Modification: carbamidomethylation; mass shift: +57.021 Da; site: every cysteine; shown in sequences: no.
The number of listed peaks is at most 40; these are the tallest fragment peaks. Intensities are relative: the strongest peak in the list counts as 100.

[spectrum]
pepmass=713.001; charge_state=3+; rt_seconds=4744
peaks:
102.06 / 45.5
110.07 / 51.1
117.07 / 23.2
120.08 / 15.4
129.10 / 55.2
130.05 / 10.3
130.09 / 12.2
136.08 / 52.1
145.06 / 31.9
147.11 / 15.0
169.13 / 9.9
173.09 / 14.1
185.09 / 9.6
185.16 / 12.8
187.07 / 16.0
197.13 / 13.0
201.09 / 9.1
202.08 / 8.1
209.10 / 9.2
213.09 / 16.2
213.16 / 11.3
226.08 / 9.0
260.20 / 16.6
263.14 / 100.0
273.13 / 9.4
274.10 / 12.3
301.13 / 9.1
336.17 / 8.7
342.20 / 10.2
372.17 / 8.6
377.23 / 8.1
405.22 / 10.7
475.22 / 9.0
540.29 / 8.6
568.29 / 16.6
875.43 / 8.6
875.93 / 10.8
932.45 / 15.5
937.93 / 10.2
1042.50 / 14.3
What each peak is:
- 102.06: Imm-E
- 110.07: Imm-H
- 117.07: a(2)
- 120.08: Imm-F
- 136.08: Imm-Y
- 145.06: b(2)
- 169.13: int. PV-CO
- 185.09: int. PD-CO
- 187.07: int. GE
- 197.13: int. PV
- 202.08: int. NS
- 209.10: int. AH
- 213.09: int. PD
- 263.14: y(2)
- 273.13: int. HY-CO
- 274.10: b(3)
- 301.13: int. HY
- 372.17: int. AHY
- 405.22: int. PVAH
- 475.22: y(4)
- 568.29: int. PVAHY
- 875.43: y(15)++
- 875.93: y(15)++ M+1
- 932.45: y(16)++
- 937.93: b(17)++
- 1042.50: y(9)
ID: SGENSDTYLKPVAHYPDPF (fairly confident)
Modified residues: none
Taxon: Brugia malayi
Precursor neutral mass: 2135.981 Da
Termini: one end was not made by the enzyme

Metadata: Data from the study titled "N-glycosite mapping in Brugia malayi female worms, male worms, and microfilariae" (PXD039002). This sample is of Brugia malayi origin. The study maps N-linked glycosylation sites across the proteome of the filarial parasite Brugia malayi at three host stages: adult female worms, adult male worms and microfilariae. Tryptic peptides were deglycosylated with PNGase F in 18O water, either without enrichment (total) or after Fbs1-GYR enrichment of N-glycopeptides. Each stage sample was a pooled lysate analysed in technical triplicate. Sample conditions: material: microfilariae; time: microfilariae; treatment: PNGase F deglycosylation in 18O water; extract: total tryptic peptides (no enrichment). Peptides were produced with trypsin as the protease. MS instrument: Q Exactive | fragmentation: HCD.